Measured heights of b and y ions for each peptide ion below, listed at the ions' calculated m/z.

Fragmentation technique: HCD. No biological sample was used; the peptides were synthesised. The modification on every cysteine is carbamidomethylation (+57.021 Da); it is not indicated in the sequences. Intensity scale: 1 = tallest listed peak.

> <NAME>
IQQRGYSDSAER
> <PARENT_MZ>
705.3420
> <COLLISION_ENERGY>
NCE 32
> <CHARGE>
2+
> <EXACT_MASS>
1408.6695
m/z (Th) | RA | assignment
----- | ----- | -----
1235.565 | 0.25 | b11
1106.522 | 0.09 | b10
1035.485 | 0.06 | b9
948.453 | 0.82 | b8
884.374 | 0.24 | y8
833.426 | 0.03 | b7
827.353 | 0.06 | y7
746.394 | 0.04 | b6
664.290 | 0.12 | y6
648.800 | 0.03 | y11^2+
618.286 | 0.02 | b11^2+
584.771 | 0.06 | y10^2+
583.331 | 0.02 | b5
577.258 | 0.04 | y5
526.310 | 0.09 | b4
520.741 | 0.02 | y9^2+
518.246 | 0.02 | b9^2+
474.730 | 0.03 | b8^2+
462.231 | 1.00 | y4
375.199 | 0.03 | y3
370.208 | 0.03 | b3
304.162 | 0.03 | y2
242.150 | 0.14 | b2
175.119 | 0.46 | y1

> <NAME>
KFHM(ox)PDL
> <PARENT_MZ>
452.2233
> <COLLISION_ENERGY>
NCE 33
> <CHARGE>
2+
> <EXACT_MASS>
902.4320
m/z (Th) | RA | assignment
----- | ----- | -----
775.344 | 0.06 | y6
772.345 | 0.10 | b6
657.318 | 0.01 | b5
628.276 | 0.06 | y5
560.265 | 0.37 | b4
491.217 | 0.20 | y4
413.230 | 0.48 | b3
386.676 | 1.00 | b6^2+
344.182 | 0.79 | y3
329.163 | 0.03 | b5^2+
280.636 | 0.12 | b4^2+
276.171 | 0.10 | b2
247.129 | 0.20 | y2
132.102 | 0.46 | y1

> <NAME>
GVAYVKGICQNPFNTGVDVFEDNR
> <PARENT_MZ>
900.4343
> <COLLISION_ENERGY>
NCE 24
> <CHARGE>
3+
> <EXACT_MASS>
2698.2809
m/z (Th) | RA | assignment
----- | ----- | -----
1509.697 | 0.13 | y13
1434.720 | 0.07 | b13
1412.644 | 0.09 | y12
1265.576 | 0.49 | y11
1190.599 | 0.50 | b11
1151.533 | 0.37 | y10
1076.556 | 0.16 | b10
1050.485 | 0.63 | y9
1010.501 | 0.05 | b19^2+
993.464 | 0.22 | y8
948.497 | 0.05 | b9
903.454 | 0.08 | b17^2+
894.395 | 1.00 | y7
853.920 | 0.10 | b16^2+
825.409 | 0.32 | b15^2+
812.374 | 0.07 | y14^2+
788.466 | 0.04 | b8
779.368 | 0.21 | y6
774.885 | 0.12 | b14^2+
755.352 | 0.48 | y13^2+
717.864 | 0.03 | b13^2+
680.300 | 0.40 | y5
644.329 | 0.18 | b12^2+
595.803 | 0.28 | b11^2+
576.270 | 0.04 | y10^2+
533.231 | 0.12 | y4
490.266 | 0.06 | b5
404.189 | 0.11 | y3
391.198 | 0.05 | b4
289.162 | 0.22 | y2
228.134 | 0.09 | b3
175.119 | 0.04 | y1

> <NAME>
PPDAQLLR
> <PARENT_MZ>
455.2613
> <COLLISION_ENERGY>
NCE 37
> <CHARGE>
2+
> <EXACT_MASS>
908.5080
m/z (Th) | RA | assignment
----- | ----- | -----
812.462 | 1.00 | y7
715.410 | 0.60 | y6
622.320 | 0.03 | b6
600.383 | 0.72 | y5
529.346 | 0.10 | y4
509.235 | 0.03 | b5
406.735 | 0.27 | y7^2+
401.287 | 0.09 | y3
381.177 | 0.03 | b4
310.140 | 0.04 | b3
288.203 | 0.07 | y2
195.113 | 0.03 | b2
175.119 | 0.27 | y1

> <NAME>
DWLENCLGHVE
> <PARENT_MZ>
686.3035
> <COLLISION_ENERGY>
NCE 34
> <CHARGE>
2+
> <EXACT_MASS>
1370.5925
m/z (Th) | RA | assignment
----- | ----- | -----
1070.494 | 0.19 | y9
957.409 | 0.22 | y8
828.367 | 0.21 | y7
818.314 | 0.01 | b6
714.324 | 0.09 | y6
658.283 | 0.01 | b5
554.293 | 0.09 | y5
544.240 | 0.03 | b4
535.750 | 0.03 | y9^2+
479.208 | 0.01 | y8^2+
441.209 | 0.26 | y4
415.198 | 0.12 | b3
414.687 | 0.01 | y7^2+
384.188 | 0.20 | y3
357.666 | 0.01 | y6^2+
302.114 | 1.00 | b2
247.129 | 0.04 | y2
148.060 | 0.10 | y1

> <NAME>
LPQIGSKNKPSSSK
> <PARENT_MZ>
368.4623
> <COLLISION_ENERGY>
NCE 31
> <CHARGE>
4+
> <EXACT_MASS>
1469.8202
m/z (Th) | RA | assignment
----- | ----- | -----
1019.548 | 0.11 | y10
962.527 | 0.03 | y9
747.400 | 0.19 | y7
633.357 | 0.16 | y6
630.849 | 0.11 | y12^2+
566.820 | 0.51 | y11^2+
510.278 | 0.44 | y10^2+
505.262 | 1.00 | y5
481.767 | 0.11 | y9^2+
453.253 | 0.54 | y13^3+
442.245 | 0.05 | b13^3+
438.251 | 0.11 | y8^2+
408.209 | 0.16 | y4
378.216 | 0.02 | y11^3+
374.203 | 0.09 | y7^2+
340.521 | 0.03 | y10^3+
339.203 | 0.10 | b3
321.177 | 0.15 | y3
317.182 | 0.02 | y6^2+
253.134 | 0.15 | y5^2+
234.145 | 0.12 | y2
211.144 | 0.02 | b2
147.113 | 0.20 | y1

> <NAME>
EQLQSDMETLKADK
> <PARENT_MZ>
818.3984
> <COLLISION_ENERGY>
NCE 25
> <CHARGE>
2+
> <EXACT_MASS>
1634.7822
m/z (Th) | RA | assignment
----- | ----- | -----
1489.684 | 0.06 | b13
1378.688 | 0.38 | y12
1265.604 | 0.46 | y11
1137.546 | 1.00 | y10
1050.514 | 0.27 | y9
935.487 | 0.33 | y8
804.446 | 0.08 | y7
753.877 | 0.11 | y13^2+
745.346 | 0.08 | b13^2+
701.310 | 0.08 | b6
689.848 | 0.58 | y12^2+
675.404 | 0.17 | y6
633.306 | 0.16 | y11^2+
499.251 | 0.08 | b4
461.272 | 0.23 | y4
371.193 | 0.27 | b3
333.177 | 0.34 | y3
262.140 | 0.20 | y2
258.108 | 0.60 | b2
147.113 | 0.11 | y1

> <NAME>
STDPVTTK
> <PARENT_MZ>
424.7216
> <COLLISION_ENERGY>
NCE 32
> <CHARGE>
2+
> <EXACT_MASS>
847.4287
m/z (Th) | RA | assignment
----- | ----- | -----
761.404 | 0.04 | y7
660.356 | 0.35 | y6
545.329 | 1.00 | y5
448.277 | 0.10 | y4
349.208 | 0.38 | y3
304.114 | 0.03 | b3
273.168 | 0.15 | y5^2+
248.160 | 0.19 | y2
189.087 | 0.23 | b2
147.113 | 0.21 | y1

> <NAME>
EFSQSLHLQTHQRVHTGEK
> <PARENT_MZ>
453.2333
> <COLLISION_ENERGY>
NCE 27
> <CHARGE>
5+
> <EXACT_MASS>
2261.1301
m/z (Th) | RA | assignment
----- | ----- | -----
785.914 | 0.08 | y13^2+
717.384 | 0.19 | y12^2+
662.680 | 0.12 | y17^3+
660.842 | 0.11 | y11^2+
633.670 | 0.07 | y16^3+
596.813 | 0.11 | y10^2+
590.983 | 1.00 | y15^3+
561.973 | 0.14 | y14^3+
546.289 | 0.08 | y9^2+
524.278 | 0.69 | y13^3+
478.592 | 0.20 | y12^3+
477.759 | 0.09 | y8^2+
440.897 | 0.03 | y11^3+
434.225 | 0.05 | y4
398.211 | 0.04 | y10^3+
364.528 | 0.02 | y9^3+
333.177 | 0.04 | y3
286.145 | 0.03 | y5^2+
277.118 | 0.03 | b2
217.616 | 0.02 | y4^2+
147.113 | 0.14 | y1

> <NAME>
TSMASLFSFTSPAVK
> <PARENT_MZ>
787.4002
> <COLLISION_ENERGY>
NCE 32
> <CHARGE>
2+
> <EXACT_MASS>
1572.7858
m/z (Th) | RA | assignment
----- | ----- | -----
1385.713 | 0.07 | y13
1254.673 | 0.30 | y12
1183.636 | 0.50 | y11
1096.604 | 0.31 | y10
983.520 | 1.00 | y9
836.451 | 0.74 | y8
749.419 | 0.28 | y7
738.349 | 0.03 | b7
602.351 | 0.27 | y6
591.281 | 0.07 | b6
501.303 | 0.27 | y5
478.197 | 0.06 | b5
414.271 | 0.84 | y4
391.165 | 0.13 | b4
375.213 | 0.02 | y7^2+
320.127 | 0.21 | b3
317.218 | 0.03 | y3
246.181 | 0.10 | y2
189.087 | 0.22 | b2
147.113 | 0.11 | y1

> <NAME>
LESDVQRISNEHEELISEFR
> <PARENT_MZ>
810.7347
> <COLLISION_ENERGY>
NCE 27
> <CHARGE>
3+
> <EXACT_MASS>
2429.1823
m/z (Th) | RA | assignment
----- | ----- | -----
1408.682 | 0.04 | b12
1288.617 | 0.03 | y10
1271.623 | 0.35 | b11
1159.574 | 0.35 | y9
1159.056 | 0.19 | y19^2+
1142.580 | 0.09 | b10
1128.543 | 0.02 | b19^2+
1094.535 | 1.00 | y18^2+
1055.008 | 0.25 | b18^2+
1051.019 | 0.15 | y17^2+
1028.537 | 0.04 | b9
1022.515 | 0.66 | y8
993.506 | 0.18 | y16^2+
990.487 | 0.08 | b17^2+
946.971 | 0.23 | b16^2+
943.971 | 0.16 | y15^2+
941.505 | 0.10 | b8
893.473 | 0.65 | y7
890.429 | 0.53 | b15^2+
879.942 | 0.11 | y14^2+
833.887 | 0.75 | b14^2+
828.421 | 0.05 | b7
801.892 | 0.15 | y13^2+
769.366 | 0.72 | b13^2+
764.430 | 0.36 | y6
745.350 | 0.11 | y12^2+
704.844 | 0.47 | b12^2+
701.833 | 0.04 | y11^2+
651.346 | 0.41 | y5
644.812 | 0.06 | y10^2+
636.315 | 0.09 | b11^2+
580.291 | 0.42 | y9^2+
571.794 | 0.02 | b10^2+
538.262 | 0.37 | y4
451.230 | 0.04 | y3
445.193 | 0.07 | b4
330.166 | 0.05 | b3
322.187 | 0.68 | y2
243.134 | 0.32 | b2
175.119 | 0.07 | y1

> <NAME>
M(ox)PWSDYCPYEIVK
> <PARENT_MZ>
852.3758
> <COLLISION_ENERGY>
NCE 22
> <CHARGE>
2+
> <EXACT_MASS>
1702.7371
m/z (Th) | RA | assignment
----- | ----- | -----
1557.639 | 0.10 | b12
1556.709 | 0.09 | y12
1459.656 | 0.39 | y11
1458.570 | 0.17 | b11
1345.486 | 0.19 | b10
1273.577 | 1.00 | y10
1216.444 | 0.06 | b9
1186.545 | 0.39 | y9
1071.518 | 0.33 | y8
956.328 | 0.24 | b7
908.455 | 0.61 | y7
796.297 | 0.15 | b6
778.858 | 0.37 | y12^2+
748.424 | 0.75 | y6
730.332 | 0.87 | y11^2+
651.371 | 0.02 | y5
633.234 | 0.15 | b5
518.207 | 0.15 | b4
488.308 | 0.09 | y4
431.175 | 0.45 | b3
359.265 | 0.21 | y3
246.181 | 0.30 | y2
245.095 | 0.32 | b2
147.113 | 0.19 | y1

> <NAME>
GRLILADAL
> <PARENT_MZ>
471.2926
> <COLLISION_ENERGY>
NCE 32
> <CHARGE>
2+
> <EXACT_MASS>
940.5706
m/z (Th) | RA | assignment
----- | ----- | -----
810.483 | 0.23 | b8
739.446 | 1.00 | b7
624.419 | 0.15 | b6
553.382 | 0.18 | b5
440.298 | 0.12 | b4
327.214 | 0.02 | b3
318.166 | 0.01 | y3
312.713 | 0.01 | b6^2+
277.195 | 0.01 | b5^2+
214.130 | 0.02 | b2
203.139 | 0.16 | y2
132.102 | 0.28 | y1